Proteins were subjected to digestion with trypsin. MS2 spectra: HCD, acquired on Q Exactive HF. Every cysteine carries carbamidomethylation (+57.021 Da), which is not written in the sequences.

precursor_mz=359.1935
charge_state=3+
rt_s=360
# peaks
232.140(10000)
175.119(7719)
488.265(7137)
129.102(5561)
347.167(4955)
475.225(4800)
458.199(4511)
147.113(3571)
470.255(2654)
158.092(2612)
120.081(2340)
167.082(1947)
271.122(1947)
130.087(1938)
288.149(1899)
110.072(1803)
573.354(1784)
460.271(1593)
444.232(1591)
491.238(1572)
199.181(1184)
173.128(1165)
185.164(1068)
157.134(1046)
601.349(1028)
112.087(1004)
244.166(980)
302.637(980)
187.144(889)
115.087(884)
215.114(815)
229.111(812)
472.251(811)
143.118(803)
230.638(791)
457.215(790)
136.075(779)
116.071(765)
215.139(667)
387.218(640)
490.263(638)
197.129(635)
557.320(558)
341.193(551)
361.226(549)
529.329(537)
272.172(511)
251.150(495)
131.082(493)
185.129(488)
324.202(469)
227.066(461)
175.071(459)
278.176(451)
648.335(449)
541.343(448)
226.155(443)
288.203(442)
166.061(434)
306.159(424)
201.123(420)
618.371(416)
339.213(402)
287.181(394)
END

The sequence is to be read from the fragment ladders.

The uncharged mass of the precursor at m/z 359.1935 (3+) is 1074.559 Da.

y-ion ladder, read starting at the C-terminus, from H2O plus a proton (19.018):
y1 175.119: +156.101 = R
y2 232.140: +57.021 = G
y3 347.167: +115.027 = D
y4 475.225: +128.058 = Q
The last y ion falls 600.34 short of MH+, which corresponds to residues not identified by this step

Reading from the N-terminal end, the b series starts at a proton (1.007):
b2 288.149: +287.142 = a mass that would fit M + R, or T + W
b3 387.218: +99.069 = V
b4 488.265: +101.047 = T
b5 601.349: +113.084 = L/I

These singly charged ions give only part of the sequence: <gap 287.142>VTLQDGR. L is written for L/I.

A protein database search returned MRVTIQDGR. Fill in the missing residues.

The gap of 287.142 is MR, calculated 287.142.
Calculated mass 1074.560 Da; observed 1074.559 Da.

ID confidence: 0.99
Peak assignments: 175.119 y1 | 232.140 y2 | 347.167 y3 | 475.225 y4 | 288.149 b2 | 387.218 b3 | 488.265 b4 | 601.349 b5 | 158.092 y1-NH3 | 215.114 y2-NH3 | 457.215 y4-H2O | 458.199 y4-NH3 | 229.111 y4-H2O²⁺ | 271.122 b2-NH3 | 470.255 b4-H2O | 460.271 a4 | 573.354 a5 | 173.128 internal VT-CO | 187.144 internal TI-CO | 197.129 internal TI-H2O | 201.123 internal VT | 215.139 internal TI | 112.087 immonium R-NH3